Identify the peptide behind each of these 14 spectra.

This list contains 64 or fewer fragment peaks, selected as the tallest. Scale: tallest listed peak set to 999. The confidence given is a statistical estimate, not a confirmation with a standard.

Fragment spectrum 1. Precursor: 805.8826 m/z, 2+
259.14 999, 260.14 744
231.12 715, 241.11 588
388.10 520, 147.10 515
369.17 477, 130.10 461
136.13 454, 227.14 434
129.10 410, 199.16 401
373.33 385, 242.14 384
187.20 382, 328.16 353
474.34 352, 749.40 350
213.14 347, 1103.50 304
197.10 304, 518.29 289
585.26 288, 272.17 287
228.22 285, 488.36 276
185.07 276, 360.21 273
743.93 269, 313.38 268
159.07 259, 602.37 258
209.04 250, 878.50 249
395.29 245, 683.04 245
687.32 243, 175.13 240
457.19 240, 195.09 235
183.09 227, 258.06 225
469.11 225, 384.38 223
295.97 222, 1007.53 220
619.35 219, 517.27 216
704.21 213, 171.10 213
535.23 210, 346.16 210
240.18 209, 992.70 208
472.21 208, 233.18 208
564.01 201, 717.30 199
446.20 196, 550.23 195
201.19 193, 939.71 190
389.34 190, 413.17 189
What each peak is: {"147.10": "y1", "373.33": "y3", "474.34": "y4", "602.37": "y5", "749.40": "y6", "878.50": "y7", "1007.53": "y8", "259.14": "b2", "388.10": "b3", "517.27": "b4", "129.10": "y1-H2O", "130.10": "y1-NH3", "241.11": "b2-H2O", "231.12": "a2", "360.21": "a3"}
Putative peptide: (-nh3)-QFEESEEFQTLLK
Confidence: 0.99
Modifications: ammonia loss on the N-terminus; Calculated monoisotopic mass: 1609.7512 Da; Error: -0.3 ppm; Backbone bonds with an ion: 10 of 12; Measured neutral mass: 1609.751 Da

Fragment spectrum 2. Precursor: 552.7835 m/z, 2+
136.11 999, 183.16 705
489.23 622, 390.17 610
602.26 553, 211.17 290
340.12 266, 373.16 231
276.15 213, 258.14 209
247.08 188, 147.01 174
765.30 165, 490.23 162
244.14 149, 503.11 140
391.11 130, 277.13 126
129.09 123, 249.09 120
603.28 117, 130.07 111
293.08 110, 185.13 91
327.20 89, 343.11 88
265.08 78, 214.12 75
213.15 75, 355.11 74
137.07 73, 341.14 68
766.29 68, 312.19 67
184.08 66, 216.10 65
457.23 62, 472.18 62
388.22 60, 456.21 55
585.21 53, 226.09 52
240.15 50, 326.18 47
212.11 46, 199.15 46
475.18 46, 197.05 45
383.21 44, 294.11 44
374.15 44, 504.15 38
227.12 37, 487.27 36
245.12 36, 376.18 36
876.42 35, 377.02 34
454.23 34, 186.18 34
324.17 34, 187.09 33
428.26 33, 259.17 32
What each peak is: {"147.01": "y1", "276.15": "y2", "390.17": "y3", "489.23": "y4", "602.26": "y5", "765.30": "y6", "211.17": "b2", "340.12": "b3", "503.11": "b4", "129.09": "y1-H2O", "258.14": "y2-H2O", "373.16": "y3-NH3", "472.18": "y4-NH3", "585.21": "y5-NH3", "876.42": "y7-H2O", "183.16": "a2", "312.19": "a3", "136.11": "Imm-Y", "374.15": "y3-NH3 M+1", "391.11": "y3 M+1", "490.23": "y4 M+1", "504.15": "b4 M+1", "603.28": "y5 M+1", "766.29": "y6 M+1"}
Putative peptide: (-nh3)-QVEYLVNEK
Confidence: 0.99
Modifications: ammonia loss on the N-terminus; Calculated monoisotopic mass: 1103.5499 Da; Error: +2.3 ppm; Backbone bonds with an ion: 7 of 8; Measured neutral mass: 1103.552 Da

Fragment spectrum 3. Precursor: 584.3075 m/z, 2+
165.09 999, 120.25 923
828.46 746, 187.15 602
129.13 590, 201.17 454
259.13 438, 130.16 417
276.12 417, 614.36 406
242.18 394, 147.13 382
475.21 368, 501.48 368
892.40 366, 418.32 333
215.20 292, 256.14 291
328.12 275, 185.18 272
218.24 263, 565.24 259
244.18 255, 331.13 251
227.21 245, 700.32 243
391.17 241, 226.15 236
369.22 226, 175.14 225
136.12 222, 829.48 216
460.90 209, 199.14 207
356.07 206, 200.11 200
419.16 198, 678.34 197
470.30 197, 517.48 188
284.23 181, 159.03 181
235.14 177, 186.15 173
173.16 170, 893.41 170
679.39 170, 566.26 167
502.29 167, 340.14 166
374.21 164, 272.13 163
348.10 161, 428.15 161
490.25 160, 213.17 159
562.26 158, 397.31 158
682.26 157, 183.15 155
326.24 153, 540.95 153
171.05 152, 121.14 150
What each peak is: {"147.13": "y1", "218.24": "y2", "331.13": "y3", "418.32": "y4", "565.24": "y5", "678.34": "y6", "892.40": "y8", "276.12": "b2", "391.17": "b3", "490.25": "b4", "129.13": "y1-H2O", "259.13": "b2-NH3", "374.21": "b3-NH3", "893.41": "y8 M+1"}
Putative peptide: FQDVLM(ox)SLAK
Confidence: 0.99
Modifications: oxidation on M6; Calculated monoisotopic mass: 1166.6005 Da; Error: -0.1 ppm; Backbone bonds with an ion: 8 of 9; Measured neutral mass: 1166.600 Da

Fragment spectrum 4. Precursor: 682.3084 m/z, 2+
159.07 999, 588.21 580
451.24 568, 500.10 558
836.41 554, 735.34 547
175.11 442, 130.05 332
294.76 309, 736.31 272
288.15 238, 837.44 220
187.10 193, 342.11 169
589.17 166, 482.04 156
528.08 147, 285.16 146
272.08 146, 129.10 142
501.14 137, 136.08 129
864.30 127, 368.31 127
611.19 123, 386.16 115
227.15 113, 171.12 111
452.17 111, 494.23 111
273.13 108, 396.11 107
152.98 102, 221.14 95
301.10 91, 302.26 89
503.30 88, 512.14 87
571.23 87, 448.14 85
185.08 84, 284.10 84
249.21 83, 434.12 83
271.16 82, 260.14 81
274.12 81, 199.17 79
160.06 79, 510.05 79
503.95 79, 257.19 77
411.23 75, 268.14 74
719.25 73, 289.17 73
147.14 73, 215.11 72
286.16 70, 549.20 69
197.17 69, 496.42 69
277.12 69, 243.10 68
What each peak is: {"175.11": "y1", "288.15": "y2", "451.24": "y3", "588.21": "y4", "735.34": "y5", "368.31": "y5^2", "836.41": "y6", "227.15": "b2", "342.11": "b3", "528.08": "b4", "271.16": "y2-NH3", "571.23": "y4-NH3", "510.05": "b4-H2O", "611.19": "b5-H2O", "199.17": "a2", "500.10": "a4", "136.08": "Imm-Y", "159.07": "Imm-W", "452.17": "y3 M+1", "589.17": "y4 M+1", "736.31": "y5 M+1", "837.44": "y6 M+1"}
Putative peptide: (-nh3)-QDDWTFHYLR
Confidence: 0.99
Modifications: ammonia loss on the N-terminus; Calculated monoisotopic mass: 1362.5993 Da; Error: +2.2 ppm; Backbone bonds with an ion: 8 of 9; Measured neutral mass: 1362.602 Da

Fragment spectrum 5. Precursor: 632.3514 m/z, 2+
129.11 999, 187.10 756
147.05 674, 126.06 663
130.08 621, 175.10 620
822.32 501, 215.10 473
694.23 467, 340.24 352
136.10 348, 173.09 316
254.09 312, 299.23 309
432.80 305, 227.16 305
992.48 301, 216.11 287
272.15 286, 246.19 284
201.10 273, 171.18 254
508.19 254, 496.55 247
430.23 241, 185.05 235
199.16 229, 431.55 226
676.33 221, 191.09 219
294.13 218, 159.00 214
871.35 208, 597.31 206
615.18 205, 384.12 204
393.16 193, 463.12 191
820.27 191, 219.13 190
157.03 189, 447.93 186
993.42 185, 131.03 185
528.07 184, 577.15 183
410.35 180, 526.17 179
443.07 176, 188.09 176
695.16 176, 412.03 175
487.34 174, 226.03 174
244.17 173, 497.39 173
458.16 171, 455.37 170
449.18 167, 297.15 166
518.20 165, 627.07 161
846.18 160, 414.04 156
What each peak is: {"147.05": "y1", "246.19": "y2", "393.16": "y3", "508.19": "y4", "694.23": "y6", "822.32": "y7", "992.48": "y8", "159.00": "b2", "272.15": "b3", "871.35": "b8", "129.11": "y1-H2O", "254.09": "b3-H2O", "244.17": "a3", "695.16": "y6 M+1", "993.42": "y8 M+1"}
Putative peptide: ASIK(ac)KGEDFVK
Confidence: 0.95
Modifications: acetylation on K4; Calculated monoisotopic mass: 1262.6871 Da; Error: +0.9 ppm; Backbone bonds with an ion: 8 of 10; Measured neutral mass: 1262.688 Da

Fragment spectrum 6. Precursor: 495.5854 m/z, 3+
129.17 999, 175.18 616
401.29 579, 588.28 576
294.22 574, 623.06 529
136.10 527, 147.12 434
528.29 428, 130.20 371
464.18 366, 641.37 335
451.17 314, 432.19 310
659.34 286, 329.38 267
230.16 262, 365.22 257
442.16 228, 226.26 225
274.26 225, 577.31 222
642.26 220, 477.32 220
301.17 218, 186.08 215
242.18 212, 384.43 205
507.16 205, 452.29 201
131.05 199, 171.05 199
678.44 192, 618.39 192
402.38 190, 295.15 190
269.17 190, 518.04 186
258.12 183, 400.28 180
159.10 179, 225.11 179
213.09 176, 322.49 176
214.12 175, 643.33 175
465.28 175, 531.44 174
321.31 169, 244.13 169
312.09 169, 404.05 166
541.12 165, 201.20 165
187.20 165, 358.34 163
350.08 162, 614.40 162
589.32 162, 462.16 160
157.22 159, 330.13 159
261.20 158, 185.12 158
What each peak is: {"147.12": "y1", "294.22": "y2", "365.22": "y3", "528.29": "y4", "641.37": "y5", "588.28": "b6", "659.34": "b7", "330.13": "b7^2", "129.17": "y1-H2O", "321.31": "y5^2 or b7-H2O^2", "136.10": "Imm-Y", "589.32": "b6 M+1"}
Putative peptide: KVTGSDAGQLYAM(ox)K
Confidence: 0.99
Modifications: oxidation on M13; Calculated monoisotopic mass: 1483.7341 Da; Error: +0.2 ppm; Backbone bonds with an ion: 7 of 13; Measured neutral mass: 1483.734 Da

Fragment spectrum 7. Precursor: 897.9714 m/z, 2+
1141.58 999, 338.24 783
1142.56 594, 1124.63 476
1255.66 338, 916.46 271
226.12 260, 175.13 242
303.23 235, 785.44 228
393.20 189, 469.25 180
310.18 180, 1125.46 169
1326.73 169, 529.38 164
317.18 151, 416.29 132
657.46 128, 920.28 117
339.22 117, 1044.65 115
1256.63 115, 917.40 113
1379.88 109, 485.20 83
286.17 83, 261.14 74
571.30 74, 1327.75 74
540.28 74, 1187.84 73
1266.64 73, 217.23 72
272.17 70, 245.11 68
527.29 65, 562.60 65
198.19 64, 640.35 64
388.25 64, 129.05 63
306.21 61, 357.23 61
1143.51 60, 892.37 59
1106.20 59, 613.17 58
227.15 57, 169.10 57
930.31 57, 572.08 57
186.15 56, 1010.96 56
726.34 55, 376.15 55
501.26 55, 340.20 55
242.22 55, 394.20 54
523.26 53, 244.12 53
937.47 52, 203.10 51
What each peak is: {"175.13": "y1", "303.23": "y2", "416.29": "y3", "529.38": "y4", "657.46": "y5", "785.44": "y6", "916.46": "y7", "1044.65": "y8", "1141.58": "y9", "571.30": "y9^2", "1255.66": "y10", "1326.73": "y11", "338.24": "b3", "469.25": "b4", "540.28": "b5", "1266.64": "b11", "1379.88": "b12", "286.17": "y2-NH3", "640.35": "y5-NH3", "1124.63": "y9-NH3", "523.26": "b5-NH3", "310.18": "a3", "917.40": "y7 M+1", "1125.46": "y9-NH3 M+1", "1142.56": "y9 M+1", "1256.63": "y10 M+1", "1327.75": "y11 M+1"}
Putative peptide: (-nh3)-QLIMANPQMQQLIQR
Confidence: 0.99
Modifications: ammonia loss on the N-terminus; Calculated monoisotopic mass: 1793.9280 Da; Error: +0.1 ppm; Backbone bonds with an ion: 12 of 14; Measured neutral mass: 1793.928 Da

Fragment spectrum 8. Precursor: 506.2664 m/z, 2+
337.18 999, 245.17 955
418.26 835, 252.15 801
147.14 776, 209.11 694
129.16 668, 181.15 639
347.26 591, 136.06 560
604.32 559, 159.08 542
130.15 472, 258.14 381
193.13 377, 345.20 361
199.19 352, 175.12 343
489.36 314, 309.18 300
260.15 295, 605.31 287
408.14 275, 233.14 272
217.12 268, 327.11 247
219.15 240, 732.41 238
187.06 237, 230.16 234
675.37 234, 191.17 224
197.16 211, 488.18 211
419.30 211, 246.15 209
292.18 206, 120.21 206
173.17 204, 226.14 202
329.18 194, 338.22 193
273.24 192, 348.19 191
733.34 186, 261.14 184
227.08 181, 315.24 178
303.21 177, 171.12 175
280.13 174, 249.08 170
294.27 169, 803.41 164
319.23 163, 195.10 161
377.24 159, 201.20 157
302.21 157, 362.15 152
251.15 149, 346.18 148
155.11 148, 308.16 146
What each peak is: {"147.14": "y1", "260.15": "y2", "347.26": "y3", "418.26": "y4", "604.32": "y5", "675.37": "y6", "732.41": "y7", "803.41": "y8", "209.11": "b2", "280.13": "b3", "337.18": "b4", "408.14": "b5", "129.16": "y1-H2O", "191.17": "b2-H2O", "319.23": "b4-H2O", "181.15": "a2", "252.15": "a3", "309.18": "a4", "329.18": "y3-H2O or y6-H2O^2", "159.08": "Imm-W", "419.30": "y4 M+1", "605.31": "y5 M+1"}
Putative peptide: (pyro)-QPAGAWASIK
Confidence: 0.99
Modifications: cyclisation to pyroglutamate on the N-terminus; Calculated monoisotopic mass: 1010.5185 Da; Error: -0.3 ppm; Backbone bonds with an ion: 8 of 9; Measured neutral mass: 1010.518 Da

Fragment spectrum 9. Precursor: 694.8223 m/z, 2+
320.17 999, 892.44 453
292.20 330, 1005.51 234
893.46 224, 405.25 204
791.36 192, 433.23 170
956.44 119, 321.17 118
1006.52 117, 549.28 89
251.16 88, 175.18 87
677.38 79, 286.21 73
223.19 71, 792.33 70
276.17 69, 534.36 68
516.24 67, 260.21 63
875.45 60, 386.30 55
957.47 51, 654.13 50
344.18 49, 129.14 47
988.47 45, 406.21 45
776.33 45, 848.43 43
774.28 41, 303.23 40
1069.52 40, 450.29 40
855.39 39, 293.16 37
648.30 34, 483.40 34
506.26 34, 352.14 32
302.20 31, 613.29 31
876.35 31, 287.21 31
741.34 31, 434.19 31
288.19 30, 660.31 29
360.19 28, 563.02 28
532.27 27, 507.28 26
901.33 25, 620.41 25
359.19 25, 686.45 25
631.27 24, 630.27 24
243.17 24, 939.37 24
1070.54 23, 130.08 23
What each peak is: {"175.18": "y1", "450.29": "y3", "613.29": "y4", "741.34": "y5", "855.39": "y6", "956.44": "y7", "320.17": "b3", "433.23": "b4", "534.36": "b5", "648.30": "b6", "776.33": "b7", "286.21": "y2-NH3", "302.20": "b3-H2O", "516.24": "b5-H2O", "631.27": "b6-NH3", "292.20": "a3", "405.25": "a4", "506.26": "a5", "434.19": "b4 M+1", "957.47": "y7 M+1"}
Putative peptide: (-nh3)-QAHLTNQYM(ox)QR
Confidence: 0.99
Modifications: ammonia loss on the N-terminus and oxidation on M9; Calculated monoisotopic mass: 1387.6303 Da; Error: -0.2 ppm; Backbone bonds with an ion: 7 of 10; Measured neutral mass: 1387.630 Da

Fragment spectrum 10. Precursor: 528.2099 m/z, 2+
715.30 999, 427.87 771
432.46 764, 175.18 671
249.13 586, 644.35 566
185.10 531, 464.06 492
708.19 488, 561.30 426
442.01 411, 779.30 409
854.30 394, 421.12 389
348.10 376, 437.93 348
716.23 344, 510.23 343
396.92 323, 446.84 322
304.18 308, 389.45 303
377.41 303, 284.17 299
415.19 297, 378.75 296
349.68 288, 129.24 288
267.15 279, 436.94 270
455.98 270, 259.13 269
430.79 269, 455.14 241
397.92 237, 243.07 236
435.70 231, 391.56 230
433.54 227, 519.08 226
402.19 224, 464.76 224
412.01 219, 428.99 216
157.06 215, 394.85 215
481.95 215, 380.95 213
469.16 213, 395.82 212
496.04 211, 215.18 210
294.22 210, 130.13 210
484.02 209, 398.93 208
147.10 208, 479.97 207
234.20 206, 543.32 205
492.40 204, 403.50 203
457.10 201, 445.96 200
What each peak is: {"175.18": "y1", "304.18": "y2", "561.30": "y4", "708.19": "y5", "779.30": "y6", "348.10": "b3", "157.06": "y1-H2O", "415.19": "y3-NH3", "259.13": "b2-H2O", "249.13": "a2", "519.08": "p-H2O^2"}
Putative peptide: M(ox)EAM(ox)EQER
Confidence: 0.99
Modifications: oxidation on M1 and oxidation on M4; Calculated monoisotopic mass: 1054.4059 Da; Error: -0.7 ppm; Backbone bonds with an ion: 5 of 7; Measured neutral mass: 1054.405 Da

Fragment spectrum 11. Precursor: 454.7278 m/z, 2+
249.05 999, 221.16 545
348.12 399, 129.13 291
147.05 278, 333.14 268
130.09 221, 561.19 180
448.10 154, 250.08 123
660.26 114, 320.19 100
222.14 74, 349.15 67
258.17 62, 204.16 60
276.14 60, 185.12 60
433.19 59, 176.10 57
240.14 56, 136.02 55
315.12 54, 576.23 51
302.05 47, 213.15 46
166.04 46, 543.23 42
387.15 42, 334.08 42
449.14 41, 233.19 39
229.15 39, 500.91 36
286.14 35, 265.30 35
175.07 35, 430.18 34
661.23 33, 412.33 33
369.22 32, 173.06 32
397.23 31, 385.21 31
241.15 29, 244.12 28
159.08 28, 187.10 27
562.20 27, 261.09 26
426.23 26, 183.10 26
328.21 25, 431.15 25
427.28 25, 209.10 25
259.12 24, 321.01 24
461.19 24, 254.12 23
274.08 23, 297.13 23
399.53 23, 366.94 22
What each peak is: {"147.05": "y1", "276.14": "y2", "333.14": "y3", "448.10": "y4", "561.19": "y5", "660.26": "y6", "249.05": "b2", "348.12": "b3", "461.19": "b4", "576.23": "b5", "129.13": "y1-H2O", "315.12": "y3-H2O", "430.18": "y4-H2O", "543.23": "y5-H2O", "221.16": "a2", "320.19": "a3", "449.14": "y4 M+1", "562.20": "y5 M+1", "661.23": "y6 M+1"}
Putative peptide: (-nh3)-QHVIDGEK
Confidence: 0.99
Modifications: ammonia loss on the N-terminus; Calculated monoisotopic mass: 907.4399 Da; Error: +1.2 ppm; Backbone bonds with an ion: 6 of 7; Measured neutral mass: 907.441 Da

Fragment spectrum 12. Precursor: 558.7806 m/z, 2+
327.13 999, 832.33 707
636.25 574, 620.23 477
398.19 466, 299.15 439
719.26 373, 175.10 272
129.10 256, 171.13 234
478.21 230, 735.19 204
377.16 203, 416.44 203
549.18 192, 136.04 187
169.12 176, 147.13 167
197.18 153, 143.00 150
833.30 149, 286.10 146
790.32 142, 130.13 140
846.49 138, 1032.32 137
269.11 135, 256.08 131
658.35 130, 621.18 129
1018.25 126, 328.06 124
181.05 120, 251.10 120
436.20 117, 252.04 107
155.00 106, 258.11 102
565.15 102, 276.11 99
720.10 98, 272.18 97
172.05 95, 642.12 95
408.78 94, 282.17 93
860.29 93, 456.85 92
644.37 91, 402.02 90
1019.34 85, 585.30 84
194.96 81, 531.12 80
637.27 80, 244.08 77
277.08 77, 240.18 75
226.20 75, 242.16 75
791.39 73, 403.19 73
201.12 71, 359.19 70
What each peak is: {"147.13": "y1", "276.11": "y2", "377.16": "y3", "478.21": "y4", "549.18": "y5", "620.23": "y6", "719.26": "y7", "790.32": "y8", "256.08": "b3", "327.13": "b4", "398.19": "b5", "129.10": "y1-H2O", "258.11": "y2-H2O", "359.19": "y3-H2O", "531.12": "y5-H2O", "181.05": "b2-H2O", "171.13": "a2", "299.15": "a4", "720.10": "y7 M+1", "791.39": "y8 M+1"}
Putative peptide: (pyro)-QSGAAVAATTEK
Confidence: 0.99
Modifications: cyclisation to pyroglutamate on the N-terminus; Calculated monoisotopic mass: 1115.5459 Da; Error: +0.7 ppm; Backbone bonds with an ion: 9 of 11; Measured neutral mass: 1115.547 Da

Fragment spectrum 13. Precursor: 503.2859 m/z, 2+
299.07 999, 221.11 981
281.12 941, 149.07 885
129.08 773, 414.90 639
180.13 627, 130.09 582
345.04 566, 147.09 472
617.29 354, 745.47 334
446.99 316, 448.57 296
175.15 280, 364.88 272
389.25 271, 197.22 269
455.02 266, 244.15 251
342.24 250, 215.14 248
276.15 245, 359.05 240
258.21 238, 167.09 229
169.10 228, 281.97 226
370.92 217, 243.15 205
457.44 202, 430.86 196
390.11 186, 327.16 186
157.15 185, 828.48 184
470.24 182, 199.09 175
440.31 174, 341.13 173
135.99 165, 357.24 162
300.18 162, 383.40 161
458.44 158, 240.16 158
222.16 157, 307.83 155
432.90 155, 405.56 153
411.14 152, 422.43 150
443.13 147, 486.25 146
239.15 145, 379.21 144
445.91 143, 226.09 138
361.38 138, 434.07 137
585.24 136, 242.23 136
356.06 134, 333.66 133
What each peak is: {"147.09": "y1", "276.15": "y2", "745.47": "y6", "446.99": "y7^2", "129.08": "y1-H2O", "243.15": "b2-H2O", "486.25": "b4-H2O", "389.25": "y3 or b3", "617.29": "y5 or b5"}
Putative peptide: IM(ox)KDILEK
Confidence: 0.90
Other contenders: IM(ox)KIDIEK, probability 0.05
The fragments do not clearly separate these candidates.
Modifications: oxidation on M2; Calculated monoisotopic mass: 1004.5576 Da; Error: -0.4 ppm; Backbone bonds with an ion: 4 of 7; Measured neutral mass: 1004.557 Da

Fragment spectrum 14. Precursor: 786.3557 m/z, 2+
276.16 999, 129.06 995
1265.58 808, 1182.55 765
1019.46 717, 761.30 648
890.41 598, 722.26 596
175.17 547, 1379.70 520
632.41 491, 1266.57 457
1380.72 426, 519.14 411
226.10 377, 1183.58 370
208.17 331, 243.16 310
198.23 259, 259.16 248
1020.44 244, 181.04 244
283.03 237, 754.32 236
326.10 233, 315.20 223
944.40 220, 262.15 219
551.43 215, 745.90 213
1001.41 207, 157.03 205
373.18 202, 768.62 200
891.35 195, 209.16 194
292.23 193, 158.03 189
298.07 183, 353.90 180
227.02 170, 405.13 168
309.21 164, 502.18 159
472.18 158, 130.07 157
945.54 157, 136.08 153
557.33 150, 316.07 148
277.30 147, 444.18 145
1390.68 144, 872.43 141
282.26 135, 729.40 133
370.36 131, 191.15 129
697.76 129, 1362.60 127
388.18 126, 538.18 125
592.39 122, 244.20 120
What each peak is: {"175.17": "y1", "276.16": "y2", "405.13": "y3", "519.14": "y4", "632.41": "y5", "761.30": "y6", "890.41": "y7", "1019.46": "y8", "1182.55": "y9", "722.26": "y11^2", "243.16": "b2", "157.03": "y1-H2O", "259.16": "y2-NH3", "388.18": "y3-NH3", "502.18": "y4-NH3", "872.43": "y7-H2O", "1001.41": "y8-H2O", "226.10": "b2-NH3", "373.18": "b3-NH3", "136.08": "Imm-Y", "891.35": "y7 M+1", "1020.44": "y8 M+1", "1183.58": "y9 M+1"}
Putative peptide: KNM(ox)YEEEINETR
Confidence: 0.99
Modifications: oxidation on M3; Calculated monoisotopic mass: 1570.6933 Da; Error: +2.2 ppm; Backbone bonds with an ion: 11 of 11; Measured neutral mass: 1570.697 Da

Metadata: The biological material was derived from Mus musculus. The measurements were made on Orbitrap Fusion Lumos. Fragment tolerance: 0.5 m/z.